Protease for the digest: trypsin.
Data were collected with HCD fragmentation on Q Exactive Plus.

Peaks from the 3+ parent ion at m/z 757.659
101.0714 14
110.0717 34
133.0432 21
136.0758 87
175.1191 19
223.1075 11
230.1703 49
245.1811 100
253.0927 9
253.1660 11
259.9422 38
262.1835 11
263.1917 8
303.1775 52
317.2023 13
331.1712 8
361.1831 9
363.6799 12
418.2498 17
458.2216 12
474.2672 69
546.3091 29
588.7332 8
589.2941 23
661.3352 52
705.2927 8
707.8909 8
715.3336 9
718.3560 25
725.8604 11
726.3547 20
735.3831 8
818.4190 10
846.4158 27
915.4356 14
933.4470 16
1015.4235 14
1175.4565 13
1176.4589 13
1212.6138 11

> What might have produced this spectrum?
(+229.16)-STQDGQSYC(+57.02)C(+57.02)EHDLRAD, probability 99%

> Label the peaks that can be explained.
[(136.08, "Y immonium"), (474.27, "y4"), (661.34, "b4"), (230.17, "whole tag"), (110.07, "H immonium"), (546.31, "b3"), (846.42, "b6"), (718.36, "b5"), (589.29, "y5"), (133.04, "C(cam) immonium"), (726.35, "y6"), (418.25, "b2"), (933.45, "b7"), (1015.42, "y8"), (915.44, "b7-H2O"), (101.07, "Q immonium"), (1176.46, "y9 13C"), (1175.46, "y9"), (317.20, "b1"), (363.68, "y6++"), (818.42, "a6"), (253.09, "int HD"), (361.18, "y3")]

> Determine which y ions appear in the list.
y3, y4, y5, y6, y8 and y9.